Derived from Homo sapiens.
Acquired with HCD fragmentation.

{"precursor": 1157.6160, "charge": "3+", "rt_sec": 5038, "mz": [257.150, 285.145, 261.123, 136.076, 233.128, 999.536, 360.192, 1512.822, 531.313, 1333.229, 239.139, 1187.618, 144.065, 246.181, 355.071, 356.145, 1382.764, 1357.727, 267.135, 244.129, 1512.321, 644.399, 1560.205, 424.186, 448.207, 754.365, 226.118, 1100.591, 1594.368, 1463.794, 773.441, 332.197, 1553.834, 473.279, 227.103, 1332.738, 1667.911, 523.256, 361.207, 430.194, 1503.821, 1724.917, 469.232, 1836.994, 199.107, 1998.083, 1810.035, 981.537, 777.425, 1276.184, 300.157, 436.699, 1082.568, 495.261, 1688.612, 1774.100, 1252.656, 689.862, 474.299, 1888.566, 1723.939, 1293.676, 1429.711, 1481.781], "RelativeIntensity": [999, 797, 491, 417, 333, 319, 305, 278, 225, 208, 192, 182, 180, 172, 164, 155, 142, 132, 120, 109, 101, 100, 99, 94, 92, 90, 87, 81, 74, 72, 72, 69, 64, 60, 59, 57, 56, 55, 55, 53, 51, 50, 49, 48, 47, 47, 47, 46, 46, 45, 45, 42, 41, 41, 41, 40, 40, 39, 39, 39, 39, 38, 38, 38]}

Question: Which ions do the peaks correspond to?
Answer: 257.150 a2; 285.145 b2; 261.123 int. YP; 136.076 Y immonium; 233.128 int. YP-CO; 999.536 y9; 360.192 int. PYV; 1512.822 y27^2 M+1; 531.313 y5; 1187.618 y11; 144.065 a1; 246.181 y2; 356.145 int. PEE; 1357.727 y13; 267.135 b2-H2O; 244.129 int. DK; 1512.321 y27^2; 644.399 y6; 424.186 int. YPY; 448.207 b3; 1100.591 y10; 1463.794 y26^2; 773.441 y7; 473.279 int. PYVI; 227.103 int. PE; 1332.738 y24^2; 523.256 int. YPYV; 361.207 y3; 430.194 b3-H2O; 469.232 int. PEEL; 199.107 int. PT; 1276.184 y23^2; 300.157 int. ELG; 1082.568 y10-H2O

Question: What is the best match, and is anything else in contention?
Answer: [Acetyl]-EIYPYVIQELRPTLNELGISTPEELGLDKV
Assignment confidence: confident, 99%

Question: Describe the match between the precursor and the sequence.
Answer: We calculate m/z 1157.6150, so the error is +0.9 ppm.

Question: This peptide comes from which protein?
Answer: Cytochrome c oxidase subunit 5A, mitochondrial (COX5A, P20674), residues 121 to 150.